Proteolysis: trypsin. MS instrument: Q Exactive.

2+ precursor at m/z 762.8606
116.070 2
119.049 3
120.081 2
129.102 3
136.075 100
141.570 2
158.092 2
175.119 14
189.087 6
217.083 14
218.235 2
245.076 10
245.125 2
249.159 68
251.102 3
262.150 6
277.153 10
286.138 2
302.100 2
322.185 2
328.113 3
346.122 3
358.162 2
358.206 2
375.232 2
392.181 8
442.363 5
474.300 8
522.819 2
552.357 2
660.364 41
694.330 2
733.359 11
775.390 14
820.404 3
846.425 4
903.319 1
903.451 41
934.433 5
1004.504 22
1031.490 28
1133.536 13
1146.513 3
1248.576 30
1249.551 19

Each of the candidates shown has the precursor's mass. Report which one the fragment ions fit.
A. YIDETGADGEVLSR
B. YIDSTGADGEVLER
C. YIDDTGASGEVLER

YIDETGADGEVLSR (A). Count of matched b and y ions: 13 for A, 5 for B and 5 for C.

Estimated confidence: firm, 99%
Explained peaks: y1 +R = 175.119 | y2 +S = 262.150 | y3 +L = 375.232 | y4 +V = 474.300 | y6 +GE = 660.364 | y7 +D = 775.390 | y8 +A = 846.425 | y9 +G = 903.451 | y10 +T = 1004.504 | y11 +E = 1133.536 | y12 +D = 1248.576 | b2 +YI = 277.153 | b3 +D = 392.181 | y1-NH3 = 158.092 | y2-NH3 = 245.125 | y3-NH3 = 358.206 | a2 = 249.159 | internal DE = 245.076 | internal GEV = 286.138 | internal DET-H2O = 328.113 | internal DET = 346.122 | internal IDE = 358.162 | imm(Y) = 136.075
Apparently also in the isolation window: TDYDPNSPANEFR, 2+, precursor 763.33. Ions: b2 = 217.083 | y2 = 322.185 | y6 = 733.359 | y8 = 934.433 | y9 = 1031.490 | y10 = 1146.513